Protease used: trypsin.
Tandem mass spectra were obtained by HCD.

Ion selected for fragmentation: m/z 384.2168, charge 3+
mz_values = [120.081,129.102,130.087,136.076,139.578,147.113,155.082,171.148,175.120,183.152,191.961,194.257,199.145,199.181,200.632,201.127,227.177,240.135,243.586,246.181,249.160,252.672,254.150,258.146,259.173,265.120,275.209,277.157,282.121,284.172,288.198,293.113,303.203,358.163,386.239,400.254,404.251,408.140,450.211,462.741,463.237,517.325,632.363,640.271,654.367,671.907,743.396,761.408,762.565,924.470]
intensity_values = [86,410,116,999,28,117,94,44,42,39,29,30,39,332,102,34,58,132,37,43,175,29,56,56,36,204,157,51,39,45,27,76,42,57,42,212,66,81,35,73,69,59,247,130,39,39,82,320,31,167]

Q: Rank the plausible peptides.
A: IIYEDIEKK
Confidence: 99%

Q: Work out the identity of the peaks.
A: 147.113 (y1+); 275.209 (y2+); 404.251 (y3+); 259.173 (y4++); 632.363 (y5+); 761.408 (y6+); 924.470 (y7+); 462.741 (y7++); 227.177 (b2+); 129.102 (y1-H2O+); 130.087 (y1-NH3+); 386.239 (y3-H2O+); 743.396 (y6-H2O+); 199.181 (a2+); 240.135 (int. EK-H2O); 249.160 (int. IY-CO); 258.146 (int. EK); 265.120 (int. YE-CO); 277.157 (int. IY); 293.113 (int. YE); 358.163 (int. EDI); 408.140 (int. YED); 136.076 (Y immonium)